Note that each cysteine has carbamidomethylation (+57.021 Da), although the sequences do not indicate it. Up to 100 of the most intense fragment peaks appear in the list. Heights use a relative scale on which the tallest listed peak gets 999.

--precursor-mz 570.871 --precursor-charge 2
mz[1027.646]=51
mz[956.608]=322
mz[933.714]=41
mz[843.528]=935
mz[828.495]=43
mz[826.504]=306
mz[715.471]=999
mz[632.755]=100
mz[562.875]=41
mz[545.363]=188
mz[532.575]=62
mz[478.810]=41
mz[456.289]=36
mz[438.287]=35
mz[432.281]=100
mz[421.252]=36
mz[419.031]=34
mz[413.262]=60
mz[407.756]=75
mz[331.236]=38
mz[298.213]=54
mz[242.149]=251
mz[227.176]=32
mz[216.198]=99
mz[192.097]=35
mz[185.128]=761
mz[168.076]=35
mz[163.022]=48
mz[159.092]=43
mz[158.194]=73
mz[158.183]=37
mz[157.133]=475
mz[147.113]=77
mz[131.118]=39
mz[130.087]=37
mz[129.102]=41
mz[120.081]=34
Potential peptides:
- IAIQGIITAIK, 99%
Modifications: none; Chemical formula: C53H97N13O14; Cleavages seen: 8 of 10; Species: Homo sapiens; Measured neutral mass: 1139.727 Da
Identified fragments: 129.102 -> y1-H2O, 130.087 -> y1-NH3, 147.113 -> y1, 157.133 -> a2, 185.128 -> b2, 227.176 -> internal II, 242.149 -> internal IQ, 298.213 -> b3, 331.236 -> y3, 413.262 -> y8-H2O 2+, 432.281 -> y4, 478.810 -> y9 2+, 545.363 -> y5, 715.471 -> y7, 826.504 -> y8-NH3, 843.528 -> y8, 956.608 -> y9, 1027.646 -> y10

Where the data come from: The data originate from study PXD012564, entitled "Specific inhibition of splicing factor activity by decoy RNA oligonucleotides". Sample source (organism): Homo sapiens. Sample details: strain: HEK293; material: nuclear extract; extract: biotinylated RNA oligonucleotide pull-down. Protein cleavage by trypsin. Measurements were performed with Q Exactive as the instrument. Peaks come from MaxQuant's processed lists, in which most multiply charged fragments are given as 1+.